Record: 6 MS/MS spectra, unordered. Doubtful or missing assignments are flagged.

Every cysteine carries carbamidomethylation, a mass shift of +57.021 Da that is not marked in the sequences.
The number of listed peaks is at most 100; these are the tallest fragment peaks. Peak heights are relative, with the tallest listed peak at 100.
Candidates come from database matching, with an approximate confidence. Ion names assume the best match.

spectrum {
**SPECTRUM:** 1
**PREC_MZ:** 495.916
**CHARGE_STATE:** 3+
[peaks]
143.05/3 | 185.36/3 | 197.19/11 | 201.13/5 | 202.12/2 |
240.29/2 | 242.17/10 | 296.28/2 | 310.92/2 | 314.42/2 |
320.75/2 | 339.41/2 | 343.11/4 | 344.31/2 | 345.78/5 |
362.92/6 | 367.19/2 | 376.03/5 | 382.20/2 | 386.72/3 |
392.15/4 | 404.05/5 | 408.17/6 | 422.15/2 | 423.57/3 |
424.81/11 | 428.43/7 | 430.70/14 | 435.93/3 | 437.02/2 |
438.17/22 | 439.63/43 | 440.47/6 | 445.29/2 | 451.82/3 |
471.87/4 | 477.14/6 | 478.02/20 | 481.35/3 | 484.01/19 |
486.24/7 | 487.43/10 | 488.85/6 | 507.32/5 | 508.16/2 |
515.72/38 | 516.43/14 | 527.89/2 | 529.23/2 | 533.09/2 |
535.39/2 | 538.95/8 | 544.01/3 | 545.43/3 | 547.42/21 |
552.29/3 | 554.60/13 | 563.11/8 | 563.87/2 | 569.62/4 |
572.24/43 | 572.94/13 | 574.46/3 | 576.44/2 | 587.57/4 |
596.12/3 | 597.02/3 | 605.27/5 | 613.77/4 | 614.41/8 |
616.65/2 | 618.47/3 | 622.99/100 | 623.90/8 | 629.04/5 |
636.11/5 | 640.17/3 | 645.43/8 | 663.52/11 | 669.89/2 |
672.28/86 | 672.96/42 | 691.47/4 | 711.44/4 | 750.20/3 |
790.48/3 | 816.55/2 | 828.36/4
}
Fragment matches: nothing assigned
Best hit: unknown

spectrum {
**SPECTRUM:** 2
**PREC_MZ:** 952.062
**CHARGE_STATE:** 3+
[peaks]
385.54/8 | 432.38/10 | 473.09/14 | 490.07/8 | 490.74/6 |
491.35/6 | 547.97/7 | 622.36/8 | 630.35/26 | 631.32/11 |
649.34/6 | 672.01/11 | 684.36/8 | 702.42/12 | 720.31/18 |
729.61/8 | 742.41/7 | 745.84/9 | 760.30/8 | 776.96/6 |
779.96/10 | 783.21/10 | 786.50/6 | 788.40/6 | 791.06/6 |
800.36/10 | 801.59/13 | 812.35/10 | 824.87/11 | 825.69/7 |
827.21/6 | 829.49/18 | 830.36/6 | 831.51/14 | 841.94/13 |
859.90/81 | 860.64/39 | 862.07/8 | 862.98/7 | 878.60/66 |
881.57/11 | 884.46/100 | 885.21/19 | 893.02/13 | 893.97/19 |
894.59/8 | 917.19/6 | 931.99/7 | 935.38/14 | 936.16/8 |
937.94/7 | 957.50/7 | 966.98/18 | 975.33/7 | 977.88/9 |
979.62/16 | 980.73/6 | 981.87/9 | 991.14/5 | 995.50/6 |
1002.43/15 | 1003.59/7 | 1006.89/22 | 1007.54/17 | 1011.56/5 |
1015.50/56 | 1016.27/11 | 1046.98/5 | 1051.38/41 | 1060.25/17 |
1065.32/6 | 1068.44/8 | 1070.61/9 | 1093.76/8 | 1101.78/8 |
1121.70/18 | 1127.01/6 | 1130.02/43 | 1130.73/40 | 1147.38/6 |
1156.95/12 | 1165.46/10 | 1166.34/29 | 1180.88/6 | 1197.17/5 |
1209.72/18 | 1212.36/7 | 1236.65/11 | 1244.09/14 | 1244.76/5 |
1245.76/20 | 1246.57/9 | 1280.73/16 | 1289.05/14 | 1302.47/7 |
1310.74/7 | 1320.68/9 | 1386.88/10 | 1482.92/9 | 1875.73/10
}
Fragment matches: 979.62 y11, 1130.73 y24++, 1166.34 y25++ +A, 1244.76 y26++ +R, 1007.54 b10, 1875.73 b19, 981.87 b20++ +S, 1209.72 b14-H3PO4, 702.42 y14++ or b22+++, 980.73 y11 13C
Best hit: GAAS[Phospho]RAVSRAGSVGSGCS[Phospho]PSAAM[Oxidation]GGAEGGR [doubtful] or GAASRAVSRAGSVGS[Phospho]GCS[Phospho]PSAAM[Oxidation]GGAEGGR [doubtful] or GAASRAVSRAGS[Phospho]VGSGCS[Phospho]PSAAM[Oxidation]GGAEGGR [doubtful] or GAASRAVS[Phospho]RAGSVGSGCS[Phospho]PSAAM[Oxidation]GGAEGGR [doubtful]

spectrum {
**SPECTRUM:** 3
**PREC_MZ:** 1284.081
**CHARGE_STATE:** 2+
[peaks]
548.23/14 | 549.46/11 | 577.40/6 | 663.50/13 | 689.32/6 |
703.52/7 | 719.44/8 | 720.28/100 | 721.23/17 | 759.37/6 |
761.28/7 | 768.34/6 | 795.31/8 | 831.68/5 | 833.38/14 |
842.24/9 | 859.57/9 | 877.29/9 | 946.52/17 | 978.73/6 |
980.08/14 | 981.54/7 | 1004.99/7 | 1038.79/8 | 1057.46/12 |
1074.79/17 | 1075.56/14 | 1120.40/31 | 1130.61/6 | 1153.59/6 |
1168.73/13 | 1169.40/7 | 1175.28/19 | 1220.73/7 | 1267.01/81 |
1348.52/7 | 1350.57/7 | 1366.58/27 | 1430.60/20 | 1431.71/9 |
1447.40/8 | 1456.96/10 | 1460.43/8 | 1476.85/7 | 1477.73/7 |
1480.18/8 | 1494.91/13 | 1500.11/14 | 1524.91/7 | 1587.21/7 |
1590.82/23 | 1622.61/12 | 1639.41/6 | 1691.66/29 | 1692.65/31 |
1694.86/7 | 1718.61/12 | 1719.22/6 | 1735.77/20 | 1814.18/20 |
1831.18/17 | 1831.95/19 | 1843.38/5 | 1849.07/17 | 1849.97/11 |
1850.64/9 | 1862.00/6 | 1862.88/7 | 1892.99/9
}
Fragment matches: nothing assigned
Best hit: unassigned

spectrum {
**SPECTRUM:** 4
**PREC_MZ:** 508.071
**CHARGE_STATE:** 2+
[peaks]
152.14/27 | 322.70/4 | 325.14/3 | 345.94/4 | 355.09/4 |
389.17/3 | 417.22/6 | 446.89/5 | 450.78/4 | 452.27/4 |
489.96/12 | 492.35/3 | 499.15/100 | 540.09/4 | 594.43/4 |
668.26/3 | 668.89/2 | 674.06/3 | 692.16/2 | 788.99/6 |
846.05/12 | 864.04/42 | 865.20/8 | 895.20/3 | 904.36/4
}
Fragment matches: nothing assigned
Best hit: none found

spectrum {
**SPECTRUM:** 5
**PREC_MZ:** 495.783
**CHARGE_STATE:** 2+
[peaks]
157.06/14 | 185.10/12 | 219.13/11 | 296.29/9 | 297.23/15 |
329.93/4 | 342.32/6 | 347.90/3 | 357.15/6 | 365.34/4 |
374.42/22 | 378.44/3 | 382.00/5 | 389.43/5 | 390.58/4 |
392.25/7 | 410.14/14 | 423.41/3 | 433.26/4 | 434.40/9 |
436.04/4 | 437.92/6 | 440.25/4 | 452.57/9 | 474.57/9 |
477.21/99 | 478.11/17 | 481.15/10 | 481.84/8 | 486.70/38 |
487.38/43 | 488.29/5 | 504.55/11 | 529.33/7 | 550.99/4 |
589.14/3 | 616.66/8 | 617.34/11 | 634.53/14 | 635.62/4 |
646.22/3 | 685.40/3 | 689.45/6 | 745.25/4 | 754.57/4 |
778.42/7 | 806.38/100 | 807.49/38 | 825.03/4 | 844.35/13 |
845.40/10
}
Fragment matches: 374.42 y3 +QVK, 487.38 y4 +L, 634.53 y5 +F, 806.38 y7 +GD, 185.10 b2 +AL, 617.34 b6, 745.25 b7 +Q, 844.35 b8 +V, 157.06 a2, 486.70 prec-H2O++, 488.29 y4 13C, 635.62 y5 13C, 807.49 y7 13C
Best hit: ALGDFLQVK [leaning]

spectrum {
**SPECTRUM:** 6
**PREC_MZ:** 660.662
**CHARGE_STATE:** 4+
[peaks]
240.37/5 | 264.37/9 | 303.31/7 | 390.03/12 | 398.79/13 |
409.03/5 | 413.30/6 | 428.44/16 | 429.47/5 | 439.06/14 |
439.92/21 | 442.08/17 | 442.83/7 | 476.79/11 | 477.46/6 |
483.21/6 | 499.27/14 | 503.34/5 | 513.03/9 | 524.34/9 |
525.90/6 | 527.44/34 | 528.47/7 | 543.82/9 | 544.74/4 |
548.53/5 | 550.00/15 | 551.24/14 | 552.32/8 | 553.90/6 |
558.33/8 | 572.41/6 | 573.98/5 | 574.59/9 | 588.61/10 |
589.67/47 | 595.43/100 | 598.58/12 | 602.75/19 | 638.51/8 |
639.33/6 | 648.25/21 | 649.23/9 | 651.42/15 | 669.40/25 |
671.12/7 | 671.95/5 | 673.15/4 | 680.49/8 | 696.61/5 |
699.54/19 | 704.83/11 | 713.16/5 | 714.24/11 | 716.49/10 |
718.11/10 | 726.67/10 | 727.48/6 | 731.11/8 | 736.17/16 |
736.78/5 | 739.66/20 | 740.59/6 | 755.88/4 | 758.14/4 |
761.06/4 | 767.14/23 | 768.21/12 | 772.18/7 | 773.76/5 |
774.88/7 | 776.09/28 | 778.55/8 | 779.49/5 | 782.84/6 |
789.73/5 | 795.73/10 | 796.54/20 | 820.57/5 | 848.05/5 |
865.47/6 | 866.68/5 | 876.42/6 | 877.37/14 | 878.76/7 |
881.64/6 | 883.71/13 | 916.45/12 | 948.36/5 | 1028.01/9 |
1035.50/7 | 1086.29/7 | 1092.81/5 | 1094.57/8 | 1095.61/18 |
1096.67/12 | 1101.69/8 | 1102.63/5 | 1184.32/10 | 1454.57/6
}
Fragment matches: nothing assigned
Best hit: unassigned

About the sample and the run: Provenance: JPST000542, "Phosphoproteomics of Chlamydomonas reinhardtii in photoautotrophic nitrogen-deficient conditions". Enzymatic digestion was performed using trypsin. The mass spectrometer was LTQ Orbitrap. MS2 resolution: low (0.5 m/z tolerance).